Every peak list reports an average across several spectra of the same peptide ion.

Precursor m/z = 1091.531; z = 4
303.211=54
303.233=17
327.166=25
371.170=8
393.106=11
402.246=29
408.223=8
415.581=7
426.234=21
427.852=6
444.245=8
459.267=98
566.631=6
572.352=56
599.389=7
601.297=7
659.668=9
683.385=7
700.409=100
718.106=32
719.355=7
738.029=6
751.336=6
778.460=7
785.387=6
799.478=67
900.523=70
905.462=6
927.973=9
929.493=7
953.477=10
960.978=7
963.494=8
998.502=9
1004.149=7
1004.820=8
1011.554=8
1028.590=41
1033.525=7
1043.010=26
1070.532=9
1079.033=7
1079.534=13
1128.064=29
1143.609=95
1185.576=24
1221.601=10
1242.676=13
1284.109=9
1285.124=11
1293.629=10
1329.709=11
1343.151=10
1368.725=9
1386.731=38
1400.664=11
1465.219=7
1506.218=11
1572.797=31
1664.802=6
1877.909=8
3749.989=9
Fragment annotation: y3 +QVR 402.246; y4 +G 459.267; y5 +L 572.352; y6 +Q 700.409; y7 +V 799.478; y8 +T 900.523; y9 +Q 1028.590; y10 +D 1143.609; y11 +V 1242.676; y12 +S 1329.709; y13 +G 1386.731; y15 +DA 1572.797; y6-NH3 683.385; y9-NH3 1011.554; y13-H2O 1368.725
Peptide: LADTT(+79.97)PTTVNGGTVHFKGEVVNAAC(+57.02)AVDAGSVDQTVQLGQVR
P(correct): 50%
Not ruled out: LADT(+79.97)TPTTVNGGTVHFKGEVVNAAC(+57.02)AVDAGSVDQTVQLGQVR (10%); LADTTPT(+79.97)TVNGGTVHFKGEVVNAAC(+57.02)AVDAGSVDQTVQLGQVR (10%); LADTTPTT(+79.97)VNGGTVHFKGEVVNAAC(+57.02)AVDAGSVDQTVQLGQVR (10%)
Same sequence; the site is what is uncertain.

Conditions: This one is from Escherichia coli. Precursors were fragmented using HCD.